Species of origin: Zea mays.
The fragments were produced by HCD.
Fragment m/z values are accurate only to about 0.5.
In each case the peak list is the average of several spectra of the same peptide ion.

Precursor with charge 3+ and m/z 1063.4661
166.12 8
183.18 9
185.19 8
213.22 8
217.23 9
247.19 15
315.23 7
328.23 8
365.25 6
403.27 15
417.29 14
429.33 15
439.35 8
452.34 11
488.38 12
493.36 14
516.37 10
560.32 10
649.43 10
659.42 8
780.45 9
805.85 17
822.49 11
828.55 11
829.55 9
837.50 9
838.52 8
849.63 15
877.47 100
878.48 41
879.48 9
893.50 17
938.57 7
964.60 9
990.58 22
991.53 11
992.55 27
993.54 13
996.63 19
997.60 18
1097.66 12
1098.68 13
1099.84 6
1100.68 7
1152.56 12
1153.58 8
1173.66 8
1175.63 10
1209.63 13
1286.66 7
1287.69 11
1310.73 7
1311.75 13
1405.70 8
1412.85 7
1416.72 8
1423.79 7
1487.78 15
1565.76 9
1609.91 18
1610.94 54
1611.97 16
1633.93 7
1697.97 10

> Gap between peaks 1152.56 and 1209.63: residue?
Gap: 57.07 | Match: glycine (G) | Residue mass: 57.02

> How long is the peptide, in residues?
It contains 27 residues.

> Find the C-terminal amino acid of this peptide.
R = arginine.

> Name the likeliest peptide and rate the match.
1. RQC[Carbamidomethyl]DVYAVC[Carbamidomethyl]GPFGLC[Carbamidomethyl]TENALPSC[Carbamidomethyl]TC[Carbamidomethyl]PR - near certain

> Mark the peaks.
y6	780.45
y7	877.47
y7^2	439.35
y8	990.58
y10	1175.63
y12	1405.70
y13	1565.76
b4	560.32
b5	659.42
b6	822.49
b7	893.50
b8	992.55
b9	1152.56
b10	1209.63
y4-NH3	516.37
y11-H2O	1286.66
y11-NH3	1287.69
a3	417.29
a8	964.60
y7 M+1	878.48
y8 M+1	991.53
b8 M+1	993.54
b9 M+1	1153.58